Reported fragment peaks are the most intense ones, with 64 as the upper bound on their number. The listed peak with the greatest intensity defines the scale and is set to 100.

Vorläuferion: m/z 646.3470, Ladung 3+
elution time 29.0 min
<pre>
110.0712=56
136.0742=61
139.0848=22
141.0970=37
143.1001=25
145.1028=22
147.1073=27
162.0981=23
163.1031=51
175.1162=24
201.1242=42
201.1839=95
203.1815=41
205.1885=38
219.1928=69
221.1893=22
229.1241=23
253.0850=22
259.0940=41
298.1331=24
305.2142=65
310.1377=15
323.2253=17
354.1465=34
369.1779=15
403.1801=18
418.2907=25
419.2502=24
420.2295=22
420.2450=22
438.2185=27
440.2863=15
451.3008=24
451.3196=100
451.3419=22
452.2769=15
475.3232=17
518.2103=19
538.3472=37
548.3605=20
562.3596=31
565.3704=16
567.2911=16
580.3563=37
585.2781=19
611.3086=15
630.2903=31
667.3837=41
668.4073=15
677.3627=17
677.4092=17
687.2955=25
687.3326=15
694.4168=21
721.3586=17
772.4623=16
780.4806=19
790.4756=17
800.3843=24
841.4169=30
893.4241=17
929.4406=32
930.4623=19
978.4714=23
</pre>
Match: YTHDLGLELDLSEK[+304.2054] (prob. 95%)
Formula: C79[13C]7H137N20[15N]O29
Monoisotopic mass: 1936.0096 Da
Intensity explained: 22%
From protein: Glutaredoxin-dependent peroxiredoxin (Ahy_B05g074802, Q06H32)
Species: Arachis hypogaea
Measured neutral mass: 1936.019 Da
Order not shown by the fragments: Y1-L5, G6-E8, L9-D10, L11-S12
Annotation: {"110.0712": "Imm-H", "136.0742": "Imm-Y", "305.2142": "cleaved tag", "451.3196": "y1", "580.3563": "y2", "630.2903": "b5", "780.4806": "y4", "929.4406": "b8"}

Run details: Sample: Arachis hypogaea. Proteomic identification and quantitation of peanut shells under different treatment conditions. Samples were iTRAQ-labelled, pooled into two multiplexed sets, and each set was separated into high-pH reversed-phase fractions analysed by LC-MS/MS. Sample conditions: run type: fraction series; material: shell; extract: high-pH reversed-phase peptide fraction; itraq channels: mixed treatment conditions. The proteins had been digested by trypsin. Which instrument? TripleTOF 5600.